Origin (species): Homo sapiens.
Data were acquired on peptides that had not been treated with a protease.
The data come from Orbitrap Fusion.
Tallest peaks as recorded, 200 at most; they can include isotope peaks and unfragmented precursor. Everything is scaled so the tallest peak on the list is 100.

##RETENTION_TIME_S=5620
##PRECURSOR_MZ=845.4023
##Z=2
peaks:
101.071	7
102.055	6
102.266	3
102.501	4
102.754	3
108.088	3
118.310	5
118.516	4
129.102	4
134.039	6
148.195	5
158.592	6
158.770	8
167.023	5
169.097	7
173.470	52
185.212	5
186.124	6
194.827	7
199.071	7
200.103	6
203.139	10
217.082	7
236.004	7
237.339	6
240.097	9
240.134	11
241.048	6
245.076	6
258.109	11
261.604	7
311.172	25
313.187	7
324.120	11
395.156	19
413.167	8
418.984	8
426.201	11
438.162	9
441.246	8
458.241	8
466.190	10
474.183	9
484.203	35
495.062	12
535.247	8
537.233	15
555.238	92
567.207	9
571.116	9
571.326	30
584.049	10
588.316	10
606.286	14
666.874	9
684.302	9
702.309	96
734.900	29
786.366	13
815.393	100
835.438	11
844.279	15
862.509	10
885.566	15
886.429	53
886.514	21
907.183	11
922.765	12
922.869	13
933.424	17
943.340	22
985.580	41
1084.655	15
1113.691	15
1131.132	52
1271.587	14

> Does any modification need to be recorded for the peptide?
Modifications to report: none.

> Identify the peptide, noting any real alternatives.
1) EDPAAAFLAQQESEIA | very strong

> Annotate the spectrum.
203.139 y2, 245.076 b2, 413.167 b4, 484.203 b5, 555.238 b6, 702.309 b7, 815.393 b8, 886.429 b9, 1271.587 b12, 786.366 y7-18, 324.120 b3-18, 395.156 b4-18, 466.190 b5-18, 537.233 b6-18, 684.302 b7-18, 102.055 a1, 217.082 a2, 169.097 PA internal, 200.103 AQ internal, 240.097 QE-18 internal, 240.134 PAA internal, 258.109 QE internal, 311.172 PAAA internal, 313.187 LAQ internal, 441.246 LAQQ internal, 458.241 PAAAF internal, 474.183 QESE internal, 571.326 PAAAFL internal, 101.071 Imm-Q